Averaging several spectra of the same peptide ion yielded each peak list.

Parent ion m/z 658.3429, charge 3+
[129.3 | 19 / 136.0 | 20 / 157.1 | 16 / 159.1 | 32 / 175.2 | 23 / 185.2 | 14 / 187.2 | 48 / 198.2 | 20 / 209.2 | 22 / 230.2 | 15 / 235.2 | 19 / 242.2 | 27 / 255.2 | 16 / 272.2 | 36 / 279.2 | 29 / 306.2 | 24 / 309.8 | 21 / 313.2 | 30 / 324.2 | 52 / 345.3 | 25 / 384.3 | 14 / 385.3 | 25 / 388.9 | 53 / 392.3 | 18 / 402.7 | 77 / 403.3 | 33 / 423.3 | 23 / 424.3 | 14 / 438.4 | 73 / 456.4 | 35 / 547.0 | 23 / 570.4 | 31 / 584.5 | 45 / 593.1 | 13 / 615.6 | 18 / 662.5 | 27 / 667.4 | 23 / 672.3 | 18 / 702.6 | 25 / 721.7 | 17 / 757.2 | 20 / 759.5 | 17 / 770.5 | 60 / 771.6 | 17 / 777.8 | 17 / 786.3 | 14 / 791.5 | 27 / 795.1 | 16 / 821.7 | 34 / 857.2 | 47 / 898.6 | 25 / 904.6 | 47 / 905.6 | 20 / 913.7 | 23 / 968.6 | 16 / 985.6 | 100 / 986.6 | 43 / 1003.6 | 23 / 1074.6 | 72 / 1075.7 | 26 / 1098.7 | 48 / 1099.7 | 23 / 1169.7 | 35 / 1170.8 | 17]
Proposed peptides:
1. DAHVFPHAISQWQALPR (99%)
Modified residues: none
Formula: C91H133N27O23
Monoisotopic mass: 1972.0068 Da
Bonds covered: 15 of 16
Order taken from the database: D1-A2
Labelled peaks: 157.1 y1-H2O; 159.1 imm(W); 175.2 y1; 187.2 b2; 255.2 y2-NH3; 272.2 y2; 306.2 b3-H2O; 324.2 b3; 385.3 y3; 423.3 b4; 438.4 b8++ or y4-H2O; 456.4 y4; 570.4 b5; 584.5 y5; 667.4 b6; 702.6 y12++; 759.5 b13++; 770.5 y6; 771.6 y6 isotope; 795.1 b14++; 898.6 y7; 968.6 y8-NH3; 985.6 y8; 986.6 y8 isotope; 1098.7 y9; 1099.7 y9 isotope; 1169.7 y10; 1170.8 y10 isotope

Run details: Material from Zea mays was analysed. Spectra were acquired by HCD fragmentation. Fragment masses are of low resolution, good to about 0.5 m/z.